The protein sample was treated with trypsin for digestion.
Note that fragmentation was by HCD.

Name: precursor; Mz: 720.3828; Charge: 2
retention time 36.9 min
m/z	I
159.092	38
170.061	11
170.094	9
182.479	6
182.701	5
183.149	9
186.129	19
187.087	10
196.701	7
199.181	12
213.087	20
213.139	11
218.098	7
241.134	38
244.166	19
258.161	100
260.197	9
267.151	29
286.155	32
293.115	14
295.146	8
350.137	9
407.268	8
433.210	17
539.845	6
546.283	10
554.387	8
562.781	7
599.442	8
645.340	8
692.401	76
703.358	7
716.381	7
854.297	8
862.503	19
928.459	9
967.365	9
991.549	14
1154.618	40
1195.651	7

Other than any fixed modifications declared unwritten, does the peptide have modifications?
None.

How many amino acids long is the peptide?
12 residues in total.

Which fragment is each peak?
y2 +IK at 260.20, y3 +F at 407.27, y6 +PST at 692.40, y8 +GI at 862.50, y9 +E at 991.55, y10 +Y at 1154.62, b2 +WV at 286.16, a2 at 258.16, internal YE at 293.12, internal YEG at 350.14, internal PSTF at 433.21, immonium W at 159.09

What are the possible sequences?
#1 WVYEGIPSTFIK | 0.99

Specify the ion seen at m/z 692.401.
The signal at m/z 692.401 is annotated y6: the last 6 residues (PSTFIK), charge 1+.

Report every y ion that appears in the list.
y2, y3, y6, y8, y9 and y10.